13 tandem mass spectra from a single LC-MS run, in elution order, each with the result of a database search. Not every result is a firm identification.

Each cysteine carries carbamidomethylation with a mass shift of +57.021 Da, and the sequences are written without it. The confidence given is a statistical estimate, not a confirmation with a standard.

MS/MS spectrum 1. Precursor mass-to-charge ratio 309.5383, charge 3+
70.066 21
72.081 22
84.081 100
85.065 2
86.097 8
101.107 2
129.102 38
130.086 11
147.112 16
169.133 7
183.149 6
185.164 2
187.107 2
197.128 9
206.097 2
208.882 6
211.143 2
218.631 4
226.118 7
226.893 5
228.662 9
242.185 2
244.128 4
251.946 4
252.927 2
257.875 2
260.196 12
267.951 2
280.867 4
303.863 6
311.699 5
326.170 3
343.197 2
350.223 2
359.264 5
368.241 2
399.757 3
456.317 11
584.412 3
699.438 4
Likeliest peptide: KSALAPVIK
Chance of being right: 99%
Modified residues: none
Formula: C43H79N11O11
Calculated monoisotopic mass: 925.5961 Da
Assignments: {"imm(P)": 70.066, "imm(V)": 72.081, "imm(K-NH3)": 84.081, "imm(L/I)": 86.097, "a1+": 101.107, "y1-H2O+": 129.102, "y1-NH3+": 130.086, "y1+": 147.112, "y4++": 228.662, "y2-H2O+": 242.185, "y2+": 260.196, "precursor-NH3+++": 303.863, "int. SALA": 343.197, "y3+": 359.264, "y8++": 399.757, "y4+": 456.317}

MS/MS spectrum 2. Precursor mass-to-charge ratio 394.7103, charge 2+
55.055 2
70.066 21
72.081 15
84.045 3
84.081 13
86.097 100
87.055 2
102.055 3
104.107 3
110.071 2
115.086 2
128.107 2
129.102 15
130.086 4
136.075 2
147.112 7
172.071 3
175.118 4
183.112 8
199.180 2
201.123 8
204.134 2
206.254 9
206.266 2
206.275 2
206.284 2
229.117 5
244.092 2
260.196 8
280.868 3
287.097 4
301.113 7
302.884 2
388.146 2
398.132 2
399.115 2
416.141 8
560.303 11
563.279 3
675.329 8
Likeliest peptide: LDGNEIK
Chance of being right: 95%
Modified residues: none
Formula: C33H57N9O13
Calculated monoisotopic mass: 787.4076 Da
Assignments: {"imm(E-H2O)": 84.045, "imm(K-NH3)": 84.081, "imm(L/I)": 86.097, "imm(N)": 87.055, "imm(E)": 102.055, "y1-H2O+": 129.102, "y1-NH3+": 130.086, "y1+": 147.112, "int. GN": 172.071, "a2+": 201.123, "b2+": 229.117, "int. NE": 244.092, "y2+": 260.196, "int. DGN": 287.097, "int. GNE": 301.113, "int. DGNE": 416.141, "y5+": 560.303, "y6+": 675.329}

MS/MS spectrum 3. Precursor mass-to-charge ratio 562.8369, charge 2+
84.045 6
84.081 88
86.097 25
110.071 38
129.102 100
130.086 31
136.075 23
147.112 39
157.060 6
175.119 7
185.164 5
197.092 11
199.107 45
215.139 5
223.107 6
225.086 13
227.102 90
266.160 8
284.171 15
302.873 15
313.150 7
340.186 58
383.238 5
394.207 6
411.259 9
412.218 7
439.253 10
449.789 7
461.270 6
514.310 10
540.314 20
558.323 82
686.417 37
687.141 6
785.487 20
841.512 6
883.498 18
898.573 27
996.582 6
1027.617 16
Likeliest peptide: PELVKPGASVK
Chance of being right: 99%
Modified residues: none
Formula: C51H89N13O15
Calculated monoisotopic mass: 1123.6601 Da
Assignments: {"imm(E-H2O)": 84.045, "imm(K-NH3)": 84.081, "imm(L/I)": 86.097, "y1-H2O+": 129.102, "y1-NH3+": 130.086, "y1+": 147.112, "a2+": 199.107, "b2+": 227.102, "int. PGAS": 313.150, "b3+": 340.186, "a4+": 411.259, "int. PGASV": 412.218, "b4+": 439.253, "y9++": 449.789, "y5+": 461.270, "y10++": 514.310, "y6-H2O+": 540.314, "y6+": 558.323, "y7+": 686.417, "y8+": 785.487, "y9+": 898.573, "y10+": 1027.617}

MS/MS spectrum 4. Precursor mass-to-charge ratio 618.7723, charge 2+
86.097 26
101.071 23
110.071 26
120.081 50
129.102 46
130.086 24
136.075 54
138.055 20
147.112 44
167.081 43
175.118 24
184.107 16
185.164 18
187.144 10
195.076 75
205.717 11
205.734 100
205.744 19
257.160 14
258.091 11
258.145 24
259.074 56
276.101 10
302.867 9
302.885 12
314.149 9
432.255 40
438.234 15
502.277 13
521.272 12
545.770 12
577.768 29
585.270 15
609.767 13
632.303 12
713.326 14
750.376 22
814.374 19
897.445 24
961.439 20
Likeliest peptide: QM[Oxidation]FTQM[Oxidation]YQK
Chance of being right: 99%
Modified residues: oxidation on M2 and oxidation on M6
Formula: C53H81N13O17S2
Calculated monoisotopic mass: 1235.5315 Da
Assignments: {"a1+": 101.071, "imm(F)": 120.081, "y1-H2O+": 129.102, "y1-NH3+": 130.086, "imm(Y)": 136.075, "y1+": 147.112, "y2-H2O+": 257.160, "b2-H2O+": 258.091, "y2-NH3+": 258.145, "b2-NH3+": 259.074, "b2+": 276.101, "y3+": 438.234, "y4-CH4SO+": 521.272, "y4+": 585.270, "precursor-H2O++": 609.767, "y5+": 713.326, "y6-CH4SO+": 750.376, "y6+": 814.374, "y7-CH4SO+": 897.445, "y7+": 961.439}

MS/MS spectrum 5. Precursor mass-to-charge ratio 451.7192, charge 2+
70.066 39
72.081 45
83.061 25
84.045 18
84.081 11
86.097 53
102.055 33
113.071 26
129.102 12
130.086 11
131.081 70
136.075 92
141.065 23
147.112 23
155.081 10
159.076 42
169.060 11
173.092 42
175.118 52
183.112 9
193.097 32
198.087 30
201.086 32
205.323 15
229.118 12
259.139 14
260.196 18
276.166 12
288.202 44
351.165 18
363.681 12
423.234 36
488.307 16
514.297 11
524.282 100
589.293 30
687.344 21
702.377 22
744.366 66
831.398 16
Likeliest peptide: ASGYTFTR
Chance of being right: 90%
Modified residues: none
Formula: C40H59N11O13
Calculated monoisotopic mass: 901.4294 Da
Assignments: {"a2+": 131.081, "imm(Y)": 136.075, "b2-H2O+": 141.065, "b2+": 159.076, "y1+": 175.118, "b3-H2O+": 198.087, "y2-NH3+": 259.139, "y2+": 276.166, "y6-H2O++": 363.681, "y3+": 423.234, "y4+": 524.282, "y5+": 687.344, "y6+": 744.366, "y7+": 831.398}

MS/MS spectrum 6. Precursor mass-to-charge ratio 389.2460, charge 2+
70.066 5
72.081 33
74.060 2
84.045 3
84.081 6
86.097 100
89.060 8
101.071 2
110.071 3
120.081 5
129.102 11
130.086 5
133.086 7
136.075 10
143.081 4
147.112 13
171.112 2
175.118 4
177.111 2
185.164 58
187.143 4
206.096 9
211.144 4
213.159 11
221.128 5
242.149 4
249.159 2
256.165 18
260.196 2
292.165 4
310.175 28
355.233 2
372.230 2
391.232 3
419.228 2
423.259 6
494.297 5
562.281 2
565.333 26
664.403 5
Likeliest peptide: LVAALYK
Chance of being right: 98%
Modified residues: none
Formula: C38H64N8O9
Calculated monoisotopic mass: 776.4796 Da
Assignments: {"imm(V)": 72.081, "imm(K-NH3)": 84.081, "imm(L/I)": 86.097, "y1-H2O+": 129.102, "y1-NH3+": 130.086, "imm(Y)": 136.075, "int. AA": 143.081, "y1+": 147.112, "int. VA": 171.112, "a2+": 185.164, "b2+": 213.159, "int. VAA": 242.149, "int. AAL": 256.165, "y2-H2O+": 292.165, "y2+": 310.175, "b4+": 355.233, "int. AALY": 419.228, "y3+": 423.259, "y4+": 494.297, "y5+": 565.333, "y6+": 664.403}

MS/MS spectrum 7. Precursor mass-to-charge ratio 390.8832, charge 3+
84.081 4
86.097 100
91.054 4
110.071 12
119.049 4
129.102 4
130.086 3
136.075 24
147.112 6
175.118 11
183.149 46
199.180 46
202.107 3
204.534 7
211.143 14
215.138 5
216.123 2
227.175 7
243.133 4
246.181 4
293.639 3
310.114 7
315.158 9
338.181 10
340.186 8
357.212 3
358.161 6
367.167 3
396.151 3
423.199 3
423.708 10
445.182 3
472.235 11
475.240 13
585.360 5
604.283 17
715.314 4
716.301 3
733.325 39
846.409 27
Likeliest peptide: ILRPSEWNR
Chance of being right: 45%
Lower-ranked matches: another sequence or form, probability 55%
Assignments: {"imm(L/I)": 86.097, "y1+": 175.118, "a2+": 199.180, "b2+": 227.175, "y4-H2O++": 293.639, "b6-NH3++": 340.186, "y3+": 475.240, "y4+": 604.283}

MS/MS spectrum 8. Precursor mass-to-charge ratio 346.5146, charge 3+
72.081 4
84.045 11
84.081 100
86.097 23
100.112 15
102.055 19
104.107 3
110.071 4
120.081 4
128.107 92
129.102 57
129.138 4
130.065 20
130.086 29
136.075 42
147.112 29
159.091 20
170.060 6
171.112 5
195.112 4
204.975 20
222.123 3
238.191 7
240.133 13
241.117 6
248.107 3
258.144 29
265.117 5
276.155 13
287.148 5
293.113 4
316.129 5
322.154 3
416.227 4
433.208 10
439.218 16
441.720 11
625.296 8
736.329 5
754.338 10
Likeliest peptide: not identified

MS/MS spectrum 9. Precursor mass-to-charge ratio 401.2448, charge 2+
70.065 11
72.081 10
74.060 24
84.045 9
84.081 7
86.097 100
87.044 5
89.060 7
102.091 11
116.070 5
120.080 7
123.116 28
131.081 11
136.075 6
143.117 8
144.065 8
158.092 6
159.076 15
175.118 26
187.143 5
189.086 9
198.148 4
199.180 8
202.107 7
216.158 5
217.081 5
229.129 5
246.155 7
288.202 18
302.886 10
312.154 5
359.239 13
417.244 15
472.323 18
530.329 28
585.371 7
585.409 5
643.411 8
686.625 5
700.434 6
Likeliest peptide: TGLLELR
Chance of being right: 99%
Modified residues: none
Formula: C35H64N10O11
Calculated monoisotopic mass: 800.4756 Da
Assignments: {"a1+": 74.060, "imm(E-H2O)": 84.045, "imm(L/I)": 86.097, "a2+": 131.081, "y1-NH3+": 158.092, "b2+": 159.076, "y1+": 175.118, "y2+": 288.202, "y3+": 417.244, "y4+": 530.329, "y5+": 643.411, "y6+": 700.434}

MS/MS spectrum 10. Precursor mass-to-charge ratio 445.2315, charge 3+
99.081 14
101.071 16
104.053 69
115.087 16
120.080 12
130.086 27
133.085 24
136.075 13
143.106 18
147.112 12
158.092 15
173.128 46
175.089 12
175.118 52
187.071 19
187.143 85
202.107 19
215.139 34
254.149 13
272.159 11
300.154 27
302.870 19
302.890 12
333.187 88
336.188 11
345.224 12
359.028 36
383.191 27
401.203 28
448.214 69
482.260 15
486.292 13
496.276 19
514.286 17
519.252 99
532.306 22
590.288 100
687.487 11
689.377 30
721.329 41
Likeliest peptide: TIEGIVMAADSAR
Chance of being right: 98%
Modified residues: none
Formula: C55H96N16O20S
Calculated monoisotopic mass: 1332.6708 Da
Assignments: {"imm(M)": 104.053, "y1-NH3+": 158.092, "y1+": 175.118, "int. EG": 187.071, "a2+": 187.143, "b2+": 215.139, "int. IEG": 300.154, "y3+": 333.187, "b4-H2O+": 383.191, "b4+": 401.203, "y4+": 448.214, "a5+": 486.292, "b5-H2O+": 496.276, "b5+": 514.286, "y5+": 519.252, "y6+": 590.288, "y7+": 721.329}

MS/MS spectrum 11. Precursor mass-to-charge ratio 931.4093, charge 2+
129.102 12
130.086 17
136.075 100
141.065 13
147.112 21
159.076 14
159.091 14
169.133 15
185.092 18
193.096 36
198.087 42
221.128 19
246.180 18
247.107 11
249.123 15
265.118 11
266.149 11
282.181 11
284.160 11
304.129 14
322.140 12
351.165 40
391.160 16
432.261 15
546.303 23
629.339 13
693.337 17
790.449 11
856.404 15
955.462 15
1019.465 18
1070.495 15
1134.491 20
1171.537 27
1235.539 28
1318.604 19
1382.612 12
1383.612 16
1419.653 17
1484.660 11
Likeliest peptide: ASGYTFTDYYM[Oxidation]NWVK
Chance of being right: 99%
Modified residues: oxidation on M11
Formula: C87H116N18O26S
Calculated monoisotopic mass: 1860.8029 Da
Assignments: {"y1-H2O+": 129.102, "y1-NH3+": 130.086, "imm(Y)": 136.075, "b2-H2O+": 141.065, "y1+": 147.112, "b2+": 159.076, "imm(W)": 159.091, "b3-H2O+": 198.087, "int. TF-CO": 221.128, "y2+": 246.180, "int. YT-H2O": 247.107, "int. TF": 249.123, "int. YT": 265.118, "int. GYT-H2O": 304.129, "int. GYT": 322.140, "y3+": 432.261, "y4+": 546.303, "y5-CH4SO+": 629.339, "y5+": 693.337, "y6+": 856.404, "y7-CH4SO+": 955.462, "y7+": 1019.465, "y8-CH4SO+": 1070.495, "y8+": 1134.491, "y9-CH4SO+": 1171.537, "y9+": 1235.539, "y10-CH4SO+": 1318.604, "y10+": 1382.612, "y10+ M+1": 1383.612, "y11-CH4SO+": 1419.653}

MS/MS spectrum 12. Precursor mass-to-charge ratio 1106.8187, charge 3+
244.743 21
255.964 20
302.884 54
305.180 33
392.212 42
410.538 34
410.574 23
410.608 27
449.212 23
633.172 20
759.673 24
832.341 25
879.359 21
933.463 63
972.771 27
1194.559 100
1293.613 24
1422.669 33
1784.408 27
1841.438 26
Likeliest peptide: unassigned

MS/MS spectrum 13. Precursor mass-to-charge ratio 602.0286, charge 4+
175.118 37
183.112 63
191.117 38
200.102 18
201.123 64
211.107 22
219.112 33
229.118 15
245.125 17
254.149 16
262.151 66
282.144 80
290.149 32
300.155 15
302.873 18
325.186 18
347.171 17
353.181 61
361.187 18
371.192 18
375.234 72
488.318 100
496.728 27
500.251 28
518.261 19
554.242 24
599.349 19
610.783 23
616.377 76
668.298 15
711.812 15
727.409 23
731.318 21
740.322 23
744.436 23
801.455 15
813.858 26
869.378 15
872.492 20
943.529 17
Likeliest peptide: no confident match

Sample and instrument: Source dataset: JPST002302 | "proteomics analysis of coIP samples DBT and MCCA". The sample is from Mus musculus. Recorded for this sample: genotype: wild type; treatment: IgG control pull-down. For digestion, trypsin was used. These are HCD spectra acquired on Q Exactive.